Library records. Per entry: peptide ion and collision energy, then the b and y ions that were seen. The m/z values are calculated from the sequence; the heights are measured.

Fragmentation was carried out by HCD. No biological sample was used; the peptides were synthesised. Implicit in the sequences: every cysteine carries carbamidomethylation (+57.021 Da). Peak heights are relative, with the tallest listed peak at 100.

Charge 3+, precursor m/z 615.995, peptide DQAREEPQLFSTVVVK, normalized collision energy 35
147.11 17 y1
173.13 2 y3 2+
244.09 21 b2
246.18 21 y2
315.13 3 b3
345.25 20 y3
365.16 5 b6 2+
413.69 9 b7 2+
444.32 7 y4
471.23 6 b4
477.72 14 b8 2+
545.37 11 y5
559.33 3 y10 2+
607.79 1 b10 2+
632.40 43 y6
729.32 100 b6
779.47 55 y7
801.95 4 y14 2+
826.37 11 b7
892.55 23 y8
954.43 62 b8
1020.61 3 y9
1067.51 12 b9

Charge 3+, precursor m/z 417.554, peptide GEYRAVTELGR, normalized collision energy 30
175.12 11 y1
187.07 14 b2
232.14 28 y2
345.22 58 y3
451.26 6 y8 2+
474.27 39 y4
506.24 10 b4
532.80 100 y9 2+
575.31 53 y5
577.27 18 b5
674.38 3 y6
676.34 18 b6
777.39 5 b7
906.43 5 b8

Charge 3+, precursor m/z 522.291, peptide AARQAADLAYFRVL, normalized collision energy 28
132.10 12 y1
143.08 2 b2
231.17 2 y2
249.64 2 b5 2+
285.16 4 b6 2+
299.18 3 b3
342.67 24 b7 2+
349.21 21 y5 2+
384.72 2 y6 2+
387.27 11 y3
399.22 24 b8 2+
427.24 4 b4
434.74 6 b9 2+
498.28 7 b5
534.34 65 y4
569.32 10 b6
667.85 7 b12 2+
684.34 81 b7
697.40 100 y5
717.39 7 b13 2+
768.44 56 y6
797.43 32 b8
868.46 28 b9
881.52 5 y7
996.55 4 y8
1031.53 2 b10

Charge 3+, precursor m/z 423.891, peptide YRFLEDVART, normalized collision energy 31
120.07 3 y1
223.64 3 y4 2+
276.17 9 y2
320.17 47 b2
347.20 100 y3
446.27 54 y4
467.24 54 b3
553.80 3 y9 2+
561.30 75 y5
580.32 45 b4
690.34 19 y6
709.37 18 b5
824.39 46 b6

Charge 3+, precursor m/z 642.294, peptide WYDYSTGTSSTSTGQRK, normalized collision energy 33
147.11 12 y1
295.17 6 y5 2+
303.21 7 y2
338.69 6 y6 2+
350.15 16 b2
389.21 9 y7 2+
431.27 6 y3
432.73 12 y8 2+
465.18 21 b3
476.25 21 y9 2+
488.29 37 y4
526.77 15 y10 2+
555.28 51 y11 2+
589.34 39 y5
605.80 66 y12 2+
649.32 98 y13 2+
676.37 69 y6
730.85 69 y14 2+
777.42 49 y7
788.37 100 y15 2+
864.45 58 y8
869.90 49 y16 2+
951.49 75 y9
1052.53 24 y10
1109.55 52 y11
1210.60 25 y12
1297.63 21 y13

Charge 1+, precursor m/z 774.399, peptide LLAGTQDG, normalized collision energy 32
191.07 4 y2
227.18 100 b2
298.21 26 b3
319.12 78 y3
355.23 17 b4
420.17 27 y4
456.28 16 b5
477.19 20 y5
548.23 48 y6
584.34 12 b6
661.32 15 y7
699.37 7 b7

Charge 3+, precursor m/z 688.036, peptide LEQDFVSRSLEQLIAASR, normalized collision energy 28
175.12 7 y1
243.13 36 b2
262.15 2 y2
333.19 11 y3
371.19 14 b3
379.73 1 y7 2+
404.23 45 y4
486.22 6 b4
517.31 53 y5
531.76 5 b9 2+
588.31 2 b10 2+
622.36 5 y11 2+
630.39 21 y6
633.29 2 b5
652.83 8 b11 2+
665.88 36 y12 2+
715.41 38 y13 2+
716.86 19 b12 2+
732.36 2 b6
758.45 19 y7
773.40 10 b13 2+
788.94 35 y14 2+
846.46 62 y15 2+
887.49 15 y8
910.49 100 y16 2+
975.01 17 y17 2+
975.49 25 b8
1062.52 7 b9
1175.61 6 b10
1304.65 5 b11
1432.71 2 b12

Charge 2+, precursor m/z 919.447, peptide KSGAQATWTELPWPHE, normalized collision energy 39
148.06 3 y1
216.13 3 b2
285.12 80 y2
344.19 4 b4
382.17 100 y3
472.25 4 b5
543.29 6 b6
568.25 3 y4
587.30 1 b11 2+
644.34 5 b7
665.30 11 y5
778.39 3 y6
830.42 4 b8
931.46 2 b9
1060.51 8 b10
1173.59 6 b11

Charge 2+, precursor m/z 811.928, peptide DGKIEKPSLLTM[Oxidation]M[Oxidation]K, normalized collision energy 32
147.11 5 y1
294.15 19 y2
301.15 51 b3
414.23 100 b4
441.18 12 y3
540.79 5 y9 2+
542.23 20 y4
543.28 59 b5
655.32 7 y5
665.36 3 b12 2+
671.37 30 b6
725.90 4 y12 2+
754.41 15 y13 2+
768.40 6 y6
855.43 5 y7
952.48 58 y8
968.54 8 b9
1080.58 14 y9
1081.63 33 b10
1182.67 8 b11
1209.62 18 y10
1322.71 9 y11

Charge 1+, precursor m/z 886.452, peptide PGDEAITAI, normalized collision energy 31
155.08 6 b2
270.11 47 b3
399.15 39 b4
470.19 100 b5
583.27 25 b6
684.32 11 b7
755.36 14 b8

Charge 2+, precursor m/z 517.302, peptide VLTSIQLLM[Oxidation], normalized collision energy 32
166.05 100 y1
213.16 21 b2
279.14 33 y2
314.21 4 b3
392.22 9 y3
401.24 4 b4
514.32 2 b5
520.28 6 y4
642.38 9 b6
755.47 7 b7
821.44 3 y7

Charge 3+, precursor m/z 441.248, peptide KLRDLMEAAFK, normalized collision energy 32
147.11 100 y1
183.11 5 y3 2+
242.19 3 b2
257.16 17 b4 2+
294.18 86 y2
313.70 11 b5 2+
365.22 35 y3
379.22 11 b6 2+
398.29 6 b3
436.26 56 y4
443.74 17 b7 2+
479.26 33 b8 2+
513.31 22 b4
514.78 11 b9 2+
540.78 16 y9 2+
565.30 52 y5
588.32 5 b10 2+
597.32 79 y10 2+
626.40 13 b5
696.34 14 y6
757.44 13 b6
809.42 8 y7
886.48 13 b7
957.52 14 b8
1028.56 17 b9

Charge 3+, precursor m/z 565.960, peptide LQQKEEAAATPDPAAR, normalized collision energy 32
175.12 4 y1
207.63 4 y4 2+
242.15 15 b2
313.67 28 y6 2+
317.19 1 y3
364.19 7 y7 2+
370.21 3 b3
378.70 2 b6 2+
414.25 100 y4
449.74 10 b8 2+
485.25 3 b9 2+
529.27 11 y5
535.78 3 b10 2+
626.33 67 y6
727.37 14 y7
756.39 4 b6
798.41 9 y8
827.43 7 b7
869.45 2 y9
898.46 9 b8
969.50 8 b9
1070.55 3 b10